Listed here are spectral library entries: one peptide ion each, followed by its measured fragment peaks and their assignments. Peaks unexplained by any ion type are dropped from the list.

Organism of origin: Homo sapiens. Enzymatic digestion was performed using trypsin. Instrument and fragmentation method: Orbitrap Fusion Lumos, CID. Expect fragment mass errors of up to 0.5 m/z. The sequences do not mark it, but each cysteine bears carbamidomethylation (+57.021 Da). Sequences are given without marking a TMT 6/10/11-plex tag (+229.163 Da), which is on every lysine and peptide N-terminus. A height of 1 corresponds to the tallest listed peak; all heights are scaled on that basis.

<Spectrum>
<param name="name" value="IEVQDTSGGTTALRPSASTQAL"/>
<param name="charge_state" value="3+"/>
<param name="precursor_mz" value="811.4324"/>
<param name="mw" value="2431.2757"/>
<x>686.58 695.44 752.12 774.39 775.39 830.21 922.17 930.52 957.78 1001.24 1043.50 1044.55 1051.84 1115.87</x>
<rel_int>0.11 0.02 0.08 0.30 0.11 1.00 0.03 0.06 0.12 0.06 0.03 0.01 0.05 0.06</rel_int>
<label>"b12-H2O²⁺" "b12²⁺" "b13²⁺" "y8" "y8+i" "b14²⁺" "b16²⁺" "y9" "b17²⁺" "b18²⁺" "y10" "y10+i" "b19²⁺" "b20²⁺"</label>
</Spectrum>
Estimated confidence: 0.99